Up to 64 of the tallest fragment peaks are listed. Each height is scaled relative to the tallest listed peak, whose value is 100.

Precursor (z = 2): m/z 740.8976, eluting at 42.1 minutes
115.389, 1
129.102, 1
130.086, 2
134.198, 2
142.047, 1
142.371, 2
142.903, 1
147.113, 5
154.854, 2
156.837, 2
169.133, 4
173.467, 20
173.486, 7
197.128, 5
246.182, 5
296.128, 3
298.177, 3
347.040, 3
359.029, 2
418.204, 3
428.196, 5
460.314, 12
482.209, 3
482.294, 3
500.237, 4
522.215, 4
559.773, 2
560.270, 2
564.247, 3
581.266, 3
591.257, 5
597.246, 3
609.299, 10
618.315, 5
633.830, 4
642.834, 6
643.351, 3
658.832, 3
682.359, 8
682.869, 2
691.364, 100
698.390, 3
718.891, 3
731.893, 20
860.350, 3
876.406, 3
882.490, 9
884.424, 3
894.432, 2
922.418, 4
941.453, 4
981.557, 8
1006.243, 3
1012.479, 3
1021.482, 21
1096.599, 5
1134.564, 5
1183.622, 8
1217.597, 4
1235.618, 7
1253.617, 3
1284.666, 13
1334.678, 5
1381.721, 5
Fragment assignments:
- 147.113: y1+ +K
- 246.182: y2+ +V
- 460.314: y4+ +LT
- 882.490: y8+
- 981.557: y9+ +V
- 1096.599: y10+ +D
- 1183.622: y11+ +S
- 1284.666: y12+ +T
- 642.834: y12++
- 1381.721: y13+ +P
- 691.364: y13++
- 197.128: b2+ +VP
- 298.177: b3+ +T
- 500.237: b5+ +SD
- 1021.482: b10+
- 1134.564: b11+ +L
- 1235.618: b12+ +T
- 1334.678: b13+ +V
- 129.102: y1-H2O+
- 130.086: y1-NH3+
- 633.830: y12-H2O++
- 682.359: y13-H2O++
- 1217.597: b12-H2O+
- 169.133: a2+
- 731.893: precursor-H2O++
Rank 1: VPTSDVSVVDLTVK + a sodium ion in place of a proton (+21.982 Da) (site open), 0.90
Observed mass: 1479.781 Da

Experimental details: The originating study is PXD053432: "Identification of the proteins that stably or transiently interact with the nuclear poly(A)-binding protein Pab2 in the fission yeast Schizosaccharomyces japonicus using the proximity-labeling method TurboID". The sample comes from Schizosaccharomyces japonicus. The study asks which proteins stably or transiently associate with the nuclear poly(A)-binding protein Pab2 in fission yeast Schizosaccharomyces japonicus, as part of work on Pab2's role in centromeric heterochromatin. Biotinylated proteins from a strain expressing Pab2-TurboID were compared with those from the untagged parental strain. The protease used was trypsin. Mass spectrometer Orbitrap Fusion, fragmentation HCD.